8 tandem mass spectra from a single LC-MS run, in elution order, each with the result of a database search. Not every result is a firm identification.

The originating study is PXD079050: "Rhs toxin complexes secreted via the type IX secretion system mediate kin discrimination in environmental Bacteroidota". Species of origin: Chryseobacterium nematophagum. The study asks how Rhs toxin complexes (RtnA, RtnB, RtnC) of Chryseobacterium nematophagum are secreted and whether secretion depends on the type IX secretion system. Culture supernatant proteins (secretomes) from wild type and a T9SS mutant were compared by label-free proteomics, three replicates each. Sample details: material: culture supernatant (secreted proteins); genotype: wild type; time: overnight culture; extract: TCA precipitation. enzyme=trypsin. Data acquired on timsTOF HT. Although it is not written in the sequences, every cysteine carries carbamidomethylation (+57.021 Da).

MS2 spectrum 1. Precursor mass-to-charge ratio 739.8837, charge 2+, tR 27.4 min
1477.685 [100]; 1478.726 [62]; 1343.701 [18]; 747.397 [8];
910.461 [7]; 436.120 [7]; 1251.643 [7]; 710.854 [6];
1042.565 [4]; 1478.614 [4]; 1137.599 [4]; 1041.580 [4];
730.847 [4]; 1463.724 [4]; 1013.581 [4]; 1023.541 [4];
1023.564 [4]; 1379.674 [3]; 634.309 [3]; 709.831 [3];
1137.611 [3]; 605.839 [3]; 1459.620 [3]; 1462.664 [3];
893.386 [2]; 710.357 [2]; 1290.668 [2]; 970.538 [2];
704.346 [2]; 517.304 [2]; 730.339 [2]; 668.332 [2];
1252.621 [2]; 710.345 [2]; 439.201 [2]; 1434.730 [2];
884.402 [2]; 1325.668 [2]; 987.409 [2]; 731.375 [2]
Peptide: VQGGNIYLSQSANK
Estimated probability: 0.90
Ion assignments:
747.397	y7
910.461	y8
1251.643	y12
1137.599	y10
1023.541	y9
1379.674	y13
634.309	y6
439.201	b5-NH3
731.375	precursor-NH3++

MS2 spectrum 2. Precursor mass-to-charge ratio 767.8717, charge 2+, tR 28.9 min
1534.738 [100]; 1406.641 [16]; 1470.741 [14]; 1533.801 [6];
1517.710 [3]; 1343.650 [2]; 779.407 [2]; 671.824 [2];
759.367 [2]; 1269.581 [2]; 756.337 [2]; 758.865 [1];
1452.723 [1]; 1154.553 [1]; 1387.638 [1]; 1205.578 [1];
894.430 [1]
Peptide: KHDLM[Oxidation]DFTIENR
Estimated probability: 0.90
Ion assignments:
1534.738	precursor
1406.641	y11
779.407	y6
759.367	precursor-H2O++ isotope
1269.581	y10
756.337	b6
758.865	precursor-H2O++
1154.553	y9
1205.578	y10-CH4SO
894.430	y7

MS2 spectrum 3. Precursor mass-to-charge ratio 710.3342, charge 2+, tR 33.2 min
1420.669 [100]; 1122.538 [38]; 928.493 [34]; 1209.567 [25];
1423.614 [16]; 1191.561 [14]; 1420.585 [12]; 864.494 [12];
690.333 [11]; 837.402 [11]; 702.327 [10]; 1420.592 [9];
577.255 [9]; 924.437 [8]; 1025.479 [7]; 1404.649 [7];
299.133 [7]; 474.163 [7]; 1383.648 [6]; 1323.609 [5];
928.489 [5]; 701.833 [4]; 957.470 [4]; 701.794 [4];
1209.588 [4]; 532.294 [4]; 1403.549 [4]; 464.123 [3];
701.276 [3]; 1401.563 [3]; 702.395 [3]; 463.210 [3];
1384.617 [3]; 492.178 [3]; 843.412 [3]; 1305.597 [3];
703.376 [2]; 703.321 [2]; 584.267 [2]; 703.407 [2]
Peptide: MDGSTPEGIIM[Oxidation]PR
Estimated probability: 0.90
Ion assignments:
928.493	y8
864.494	y8-CH4SO
474.163	b5-H2O
701.833	precursor-NH3++
532.294	y4
702.395	y6
492.178	b5

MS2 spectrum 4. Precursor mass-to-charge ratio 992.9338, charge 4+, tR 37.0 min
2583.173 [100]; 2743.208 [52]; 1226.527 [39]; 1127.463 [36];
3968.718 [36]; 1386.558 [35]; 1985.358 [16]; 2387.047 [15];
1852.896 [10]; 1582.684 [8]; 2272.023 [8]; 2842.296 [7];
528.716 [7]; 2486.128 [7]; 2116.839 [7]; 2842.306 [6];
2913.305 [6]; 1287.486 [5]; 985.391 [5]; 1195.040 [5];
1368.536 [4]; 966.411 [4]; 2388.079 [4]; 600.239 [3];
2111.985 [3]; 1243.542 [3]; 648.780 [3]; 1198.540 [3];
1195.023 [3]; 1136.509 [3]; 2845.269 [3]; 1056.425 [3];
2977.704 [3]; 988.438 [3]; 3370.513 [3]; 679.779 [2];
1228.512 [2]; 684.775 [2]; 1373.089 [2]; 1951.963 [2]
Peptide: GFHEEPQCAAVCPVDCCVPDEDHVESEEALLNKK
Estimated probability: 0.90
Ion assignments:
2583.173	y22
2743.208	y23
1226.527	b11
1127.463	b10
3968.718	precursor
1386.558	b12
2387.047	y20
1852.896	y16
1582.684	b14
2272.023	y19
2842.296	y24
528.716	b9++
2486.128	y21
2116.839	b18
2913.305	y25
985.391	b8
1368.536	b12-H2O
600.239	b5
2111.985	y18
1198.540	a11
1136.509	y19++
1056.425	b9
988.438	precursor-H2O++++
684.775	b12-H2O++
1951.963	y17

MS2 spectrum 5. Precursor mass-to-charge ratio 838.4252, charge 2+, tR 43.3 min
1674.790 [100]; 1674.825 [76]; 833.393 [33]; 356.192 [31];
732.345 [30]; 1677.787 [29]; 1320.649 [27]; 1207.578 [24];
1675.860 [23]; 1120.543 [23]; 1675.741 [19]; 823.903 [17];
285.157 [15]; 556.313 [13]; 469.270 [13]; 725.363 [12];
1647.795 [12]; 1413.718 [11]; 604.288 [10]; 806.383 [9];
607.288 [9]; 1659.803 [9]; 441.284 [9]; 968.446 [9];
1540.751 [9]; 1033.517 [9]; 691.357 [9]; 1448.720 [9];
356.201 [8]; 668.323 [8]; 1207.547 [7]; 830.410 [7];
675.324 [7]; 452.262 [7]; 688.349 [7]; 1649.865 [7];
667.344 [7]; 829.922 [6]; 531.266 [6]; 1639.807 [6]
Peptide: NLGAISSSITGAEWNR
Estimated probability: 0.99
Ion assignments:
833.393	y7
356.192	b4
732.345	y6
1320.649	y12
1207.578	y11
1120.543	y10
285.157	b3
556.313	b6
604.288	y4
1033.517	y9
1448.720	y14
675.324	y5
829.922	precursor-NH3++

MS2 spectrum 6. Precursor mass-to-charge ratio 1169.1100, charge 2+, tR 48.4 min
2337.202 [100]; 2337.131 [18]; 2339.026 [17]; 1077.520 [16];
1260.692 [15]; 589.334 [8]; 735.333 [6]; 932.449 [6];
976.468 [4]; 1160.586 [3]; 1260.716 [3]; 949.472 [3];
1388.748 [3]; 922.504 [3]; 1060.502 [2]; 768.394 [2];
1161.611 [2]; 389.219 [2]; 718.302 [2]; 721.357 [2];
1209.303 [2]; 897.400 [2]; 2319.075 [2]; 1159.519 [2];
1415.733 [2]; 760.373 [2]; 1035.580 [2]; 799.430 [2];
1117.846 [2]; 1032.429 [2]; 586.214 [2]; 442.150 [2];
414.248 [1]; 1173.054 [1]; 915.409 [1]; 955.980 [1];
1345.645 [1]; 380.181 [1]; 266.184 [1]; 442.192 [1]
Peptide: LNTNEYTLQPQLGYISLNQK
Estimated probability: 0.90
Ion assignments:
1077.520	b9
1260.692	y11
589.334	y5
735.333	b6
932.449	b8-NH3
1160.586	precursor-NH3++
949.472	b8
1388.748	y12
922.504	y8
1060.502	b9-NH3
389.219	y3
718.302	b6-NH3
1415.733	b12
1035.580	y9

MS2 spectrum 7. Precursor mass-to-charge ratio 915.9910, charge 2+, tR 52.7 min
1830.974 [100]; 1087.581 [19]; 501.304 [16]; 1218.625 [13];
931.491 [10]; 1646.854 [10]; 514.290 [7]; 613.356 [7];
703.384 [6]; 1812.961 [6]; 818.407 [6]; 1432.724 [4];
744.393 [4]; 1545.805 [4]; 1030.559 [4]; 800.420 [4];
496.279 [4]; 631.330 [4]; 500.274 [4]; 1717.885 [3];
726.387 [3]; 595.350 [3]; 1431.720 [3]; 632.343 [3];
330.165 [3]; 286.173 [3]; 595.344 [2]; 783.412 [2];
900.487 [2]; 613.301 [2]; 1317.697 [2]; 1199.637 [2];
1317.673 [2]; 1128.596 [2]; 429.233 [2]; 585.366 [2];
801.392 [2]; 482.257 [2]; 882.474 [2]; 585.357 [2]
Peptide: IATLDVMGVLDAMPEKK
Estimated probability: 0.99
Ion assignments:
1830.974	precursor
1087.581	y10
501.304	y4
1218.625	y11
931.491	y8
1646.854	y15
514.290	b5
613.356	b6
703.384	y6
818.407	y7
1432.724	y13
744.393	b7
1545.805	y14
1030.559	y9
496.279	b5-H2O
1717.885	y16
726.387	b7-H2O
632.343	y5
330.165	internal TLD
286.173	b3
595.344	b6-H2O
783.412	b8-H2O
900.487	b9
1317.697	y12
1199.637	b12
1128.596	b11
429.233	internal TLDV
882.474	b9-H2O
585.357	a6

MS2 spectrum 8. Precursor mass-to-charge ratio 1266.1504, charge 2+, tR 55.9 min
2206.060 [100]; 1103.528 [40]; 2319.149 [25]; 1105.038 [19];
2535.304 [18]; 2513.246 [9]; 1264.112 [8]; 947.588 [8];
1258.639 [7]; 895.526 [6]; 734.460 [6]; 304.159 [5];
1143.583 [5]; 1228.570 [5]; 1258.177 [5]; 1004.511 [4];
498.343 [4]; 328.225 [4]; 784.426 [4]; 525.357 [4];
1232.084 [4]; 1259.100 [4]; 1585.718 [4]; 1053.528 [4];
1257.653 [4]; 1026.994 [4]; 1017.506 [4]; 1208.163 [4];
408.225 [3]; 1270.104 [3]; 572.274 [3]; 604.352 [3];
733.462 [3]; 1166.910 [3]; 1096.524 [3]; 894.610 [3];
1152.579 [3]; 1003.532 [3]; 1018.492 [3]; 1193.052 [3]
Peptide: LVLPGPGVTISDFTSGTNSAVVDER
Estimated probability: 0.60
Ion assignments:
2206.060	y22
1103.528	y22++
2319.149	y23
947.588	b10
304.159	y2
1257.653	precursor-NH3++
1017.506	y20-H2O++
408.225	internal PGPGV
733.462	b8